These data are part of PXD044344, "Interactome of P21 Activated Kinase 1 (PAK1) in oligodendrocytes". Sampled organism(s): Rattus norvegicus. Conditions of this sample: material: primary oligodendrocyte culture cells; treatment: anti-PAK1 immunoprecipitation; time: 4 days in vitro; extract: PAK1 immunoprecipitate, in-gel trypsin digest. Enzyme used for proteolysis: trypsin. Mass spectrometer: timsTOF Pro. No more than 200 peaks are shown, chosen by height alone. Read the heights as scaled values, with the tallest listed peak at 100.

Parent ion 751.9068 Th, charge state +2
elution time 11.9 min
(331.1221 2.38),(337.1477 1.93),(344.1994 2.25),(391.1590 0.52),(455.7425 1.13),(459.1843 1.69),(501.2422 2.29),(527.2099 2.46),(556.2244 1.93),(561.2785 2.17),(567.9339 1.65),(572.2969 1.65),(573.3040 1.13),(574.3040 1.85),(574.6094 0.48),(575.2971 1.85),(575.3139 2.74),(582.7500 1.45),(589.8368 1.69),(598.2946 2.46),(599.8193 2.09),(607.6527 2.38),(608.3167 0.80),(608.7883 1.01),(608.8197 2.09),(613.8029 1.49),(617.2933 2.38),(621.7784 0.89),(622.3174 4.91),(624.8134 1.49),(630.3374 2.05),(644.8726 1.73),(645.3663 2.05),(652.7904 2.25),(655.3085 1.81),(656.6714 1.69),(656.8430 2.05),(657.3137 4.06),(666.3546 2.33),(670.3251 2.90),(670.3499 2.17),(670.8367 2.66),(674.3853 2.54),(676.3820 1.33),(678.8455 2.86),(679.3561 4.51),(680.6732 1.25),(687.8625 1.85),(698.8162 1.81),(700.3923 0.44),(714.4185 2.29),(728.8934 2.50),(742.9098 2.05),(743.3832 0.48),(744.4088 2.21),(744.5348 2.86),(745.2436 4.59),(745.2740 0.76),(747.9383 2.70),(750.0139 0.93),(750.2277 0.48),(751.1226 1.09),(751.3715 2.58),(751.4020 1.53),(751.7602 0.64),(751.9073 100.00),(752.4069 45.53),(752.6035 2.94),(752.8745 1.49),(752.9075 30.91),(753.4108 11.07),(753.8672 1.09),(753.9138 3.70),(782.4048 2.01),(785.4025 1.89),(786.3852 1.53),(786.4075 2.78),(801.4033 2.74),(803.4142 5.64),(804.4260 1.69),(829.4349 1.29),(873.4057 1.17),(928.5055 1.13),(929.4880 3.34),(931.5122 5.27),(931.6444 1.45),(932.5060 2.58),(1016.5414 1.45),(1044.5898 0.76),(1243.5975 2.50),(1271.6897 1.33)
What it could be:
#1 SQDKLKEVSNNIK, 99%
Calculated mass: 1501.8100 Da | Matched intensity: 64% | Bonds covered: 8 of 12 | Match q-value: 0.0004 | Protein's organism: Rattus norvegicus | Neutral mass: 1501.799 Da | Order not fixed by the main ion series: S1-D3, S9-N11
Identified fragments: 575.3139 is y5, 674.3853 is y6 +V, 803.4142 is y7 +E, 931.5122 is y8 +K, 1044.5898 is y9 +L, 331.1221 is b3 +SQD, 572.2969 is b5 +KL, 700.3923 is b6 +K, 829.4349 is b7 +E, 928.5055 is b8 +V, 1243.5975 is b11 +SNN, 622.3174 is b11²⁺, 678.8455 is b12²⁺ +I, 785.4025 is y7-H2O, 786.4075 is y7-NH3, 455.7425 is b8-H2O²⁺, 613.8029 is b11-NH3²⁺, 670.3499 is b12-NH3²⁺, 742.9098 is parent-H2O²⁺, 743.3832 is parent-NH3²⁺, 751.9073 is parent²⁺, 573.3040 is b5 M+1, 752.4069 is parent²⁺ M+1, 752.9075 is parent²⁺ M+2, 753.4108 is parent²⁺ M+3